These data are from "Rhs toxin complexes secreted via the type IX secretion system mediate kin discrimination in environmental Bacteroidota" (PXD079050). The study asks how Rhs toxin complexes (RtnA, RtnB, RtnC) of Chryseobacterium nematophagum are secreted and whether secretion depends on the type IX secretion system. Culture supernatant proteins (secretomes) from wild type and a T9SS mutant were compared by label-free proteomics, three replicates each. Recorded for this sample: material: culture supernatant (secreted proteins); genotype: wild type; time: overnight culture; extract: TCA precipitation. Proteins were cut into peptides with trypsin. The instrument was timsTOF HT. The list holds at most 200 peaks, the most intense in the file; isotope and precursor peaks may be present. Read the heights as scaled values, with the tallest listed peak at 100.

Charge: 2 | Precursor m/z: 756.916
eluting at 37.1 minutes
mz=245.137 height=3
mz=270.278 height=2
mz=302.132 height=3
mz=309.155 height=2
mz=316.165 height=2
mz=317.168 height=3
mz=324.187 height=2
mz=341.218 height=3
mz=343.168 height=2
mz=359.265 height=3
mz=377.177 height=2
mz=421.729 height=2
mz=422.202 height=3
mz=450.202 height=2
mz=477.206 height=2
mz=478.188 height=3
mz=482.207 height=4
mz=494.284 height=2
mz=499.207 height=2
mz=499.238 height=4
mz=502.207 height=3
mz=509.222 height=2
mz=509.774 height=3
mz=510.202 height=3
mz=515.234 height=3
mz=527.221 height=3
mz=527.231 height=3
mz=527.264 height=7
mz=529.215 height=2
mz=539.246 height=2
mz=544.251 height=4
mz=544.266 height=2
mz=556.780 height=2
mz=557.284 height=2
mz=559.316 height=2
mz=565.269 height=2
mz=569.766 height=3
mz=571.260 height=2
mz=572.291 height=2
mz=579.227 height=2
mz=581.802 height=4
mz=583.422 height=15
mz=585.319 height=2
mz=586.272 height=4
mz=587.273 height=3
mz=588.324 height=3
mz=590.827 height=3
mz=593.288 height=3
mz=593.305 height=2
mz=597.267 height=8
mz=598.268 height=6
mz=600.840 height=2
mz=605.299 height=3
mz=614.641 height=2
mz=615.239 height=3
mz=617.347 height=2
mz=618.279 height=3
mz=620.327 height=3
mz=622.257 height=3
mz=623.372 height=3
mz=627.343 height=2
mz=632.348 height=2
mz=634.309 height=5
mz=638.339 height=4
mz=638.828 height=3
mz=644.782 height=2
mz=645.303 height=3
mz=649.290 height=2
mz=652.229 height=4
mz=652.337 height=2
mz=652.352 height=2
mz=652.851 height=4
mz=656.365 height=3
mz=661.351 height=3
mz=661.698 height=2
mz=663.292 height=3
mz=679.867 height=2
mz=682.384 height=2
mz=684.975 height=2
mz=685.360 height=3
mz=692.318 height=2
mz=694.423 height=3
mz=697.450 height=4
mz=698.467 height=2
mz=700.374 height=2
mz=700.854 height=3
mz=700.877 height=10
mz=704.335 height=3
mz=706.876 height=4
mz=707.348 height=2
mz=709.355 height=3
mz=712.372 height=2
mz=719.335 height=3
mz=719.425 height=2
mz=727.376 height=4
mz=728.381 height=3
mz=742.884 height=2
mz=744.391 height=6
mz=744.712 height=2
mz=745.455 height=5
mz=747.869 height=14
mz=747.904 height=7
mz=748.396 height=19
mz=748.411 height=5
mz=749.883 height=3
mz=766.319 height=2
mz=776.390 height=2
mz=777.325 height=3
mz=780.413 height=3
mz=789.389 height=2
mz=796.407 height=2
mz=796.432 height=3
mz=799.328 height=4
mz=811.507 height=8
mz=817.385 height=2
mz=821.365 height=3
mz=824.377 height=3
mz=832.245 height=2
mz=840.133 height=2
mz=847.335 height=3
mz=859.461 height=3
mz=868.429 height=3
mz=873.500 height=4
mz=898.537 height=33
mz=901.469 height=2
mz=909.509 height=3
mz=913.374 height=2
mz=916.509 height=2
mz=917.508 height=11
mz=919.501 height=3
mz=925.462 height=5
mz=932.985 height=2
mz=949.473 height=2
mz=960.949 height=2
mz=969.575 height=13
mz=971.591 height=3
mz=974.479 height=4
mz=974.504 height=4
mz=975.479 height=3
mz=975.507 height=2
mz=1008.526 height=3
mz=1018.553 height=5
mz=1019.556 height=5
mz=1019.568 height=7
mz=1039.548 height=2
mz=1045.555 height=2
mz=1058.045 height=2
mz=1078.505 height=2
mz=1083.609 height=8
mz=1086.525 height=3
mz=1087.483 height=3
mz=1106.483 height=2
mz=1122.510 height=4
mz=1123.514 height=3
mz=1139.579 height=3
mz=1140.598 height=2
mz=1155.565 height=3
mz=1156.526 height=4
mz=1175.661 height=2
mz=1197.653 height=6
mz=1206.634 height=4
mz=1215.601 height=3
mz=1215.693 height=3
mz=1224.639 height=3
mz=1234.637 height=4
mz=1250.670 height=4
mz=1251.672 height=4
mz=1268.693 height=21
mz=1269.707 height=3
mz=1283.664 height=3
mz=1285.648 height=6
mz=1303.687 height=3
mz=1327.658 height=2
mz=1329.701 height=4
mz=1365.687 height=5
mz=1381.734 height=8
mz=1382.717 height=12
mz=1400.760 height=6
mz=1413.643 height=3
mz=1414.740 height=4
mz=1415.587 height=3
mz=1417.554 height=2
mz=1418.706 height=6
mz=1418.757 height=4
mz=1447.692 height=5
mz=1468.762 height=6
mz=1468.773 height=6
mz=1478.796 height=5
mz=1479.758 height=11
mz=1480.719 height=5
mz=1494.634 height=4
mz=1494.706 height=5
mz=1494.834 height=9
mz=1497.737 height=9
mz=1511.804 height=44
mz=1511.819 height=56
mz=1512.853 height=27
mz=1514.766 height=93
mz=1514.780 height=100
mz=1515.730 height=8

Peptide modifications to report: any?
Nope.

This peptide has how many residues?
A total of 14 residues.

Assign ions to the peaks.
583.42 y5, 697.45 y6, 811.51 y7, 898.54 y8, 969.58 y9, 1083.61 y10, 1197.65 y11, 1268.69 y12, 700.37 y13++, 316.17 b3, 544.25 b5, 590.83 y11-NH3++, 1250.67 y12-H2O, 1381.73 y13-H2O, 1382.72 y13-NH3, 527.23 b5-NH3, 799.33 b8-NH3, 913.37 b9-NH3, 747.90 prec-H2O++, 748.40 prec-NH3++, 748.41 prec-H2O++ isotope, 1251.67 y12-H2O isotope, 1269.71 y12 isotope

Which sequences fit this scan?
1. LMANNASNNPILLK, probability 99%

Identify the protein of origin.
prolyl oligopeptidase (D1632_05780, A0A3M7LAU3), residues 667 to 680.

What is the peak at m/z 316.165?
For m/z 316.165, the assignment is b3: the first 3 residues (LMA), charge 1+.

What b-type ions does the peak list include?
b3 and b5.